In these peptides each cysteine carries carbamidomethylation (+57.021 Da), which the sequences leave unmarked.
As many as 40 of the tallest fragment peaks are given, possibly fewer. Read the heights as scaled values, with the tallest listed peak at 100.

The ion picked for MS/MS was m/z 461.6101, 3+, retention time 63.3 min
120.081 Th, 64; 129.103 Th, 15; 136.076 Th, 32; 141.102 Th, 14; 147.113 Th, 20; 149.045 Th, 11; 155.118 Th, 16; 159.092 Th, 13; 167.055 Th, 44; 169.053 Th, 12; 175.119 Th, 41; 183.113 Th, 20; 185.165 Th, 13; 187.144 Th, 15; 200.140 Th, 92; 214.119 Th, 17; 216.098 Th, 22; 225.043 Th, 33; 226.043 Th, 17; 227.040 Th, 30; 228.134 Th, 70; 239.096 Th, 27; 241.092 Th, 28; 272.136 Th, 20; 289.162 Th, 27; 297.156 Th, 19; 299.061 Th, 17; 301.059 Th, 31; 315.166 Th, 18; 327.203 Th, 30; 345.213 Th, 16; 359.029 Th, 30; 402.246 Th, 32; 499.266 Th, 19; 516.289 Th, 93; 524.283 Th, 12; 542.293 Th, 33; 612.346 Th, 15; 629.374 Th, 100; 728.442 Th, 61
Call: NIVNTLVLNLNR
Conf.: 99%
Modifications: none | Elemental formula: C60H107N19O18 | Calculated monoisotopic mass: 1381.8041 Da | Intensity explained: 58% | Bond coverage: 9 of 11 | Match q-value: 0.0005 | Order taken from the database: N1-I2, N4-T5
Ion assignments: 175.119 = y1+; 289.162 = y2+; 402.246 = y3+; 516.289 = y4+; 629.374 = y5+; 728.442 = y6+; 228.134 = b2+; 327.203 = b3+; 542.293 = b5+; 272.136 = y2-NH3+; 499.266 = y4-NH3+; 612.346 = y5-NH3+; 524.283 = b5-H2O+; 200.140 = a2+; 214.119 = int. VN; 216.098 = int. NT; 297.156 = int. VNT-H2O; 315.166 = int. VNT

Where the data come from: The proteins underwent trypsin digestion. Fragmentation technique: HCD.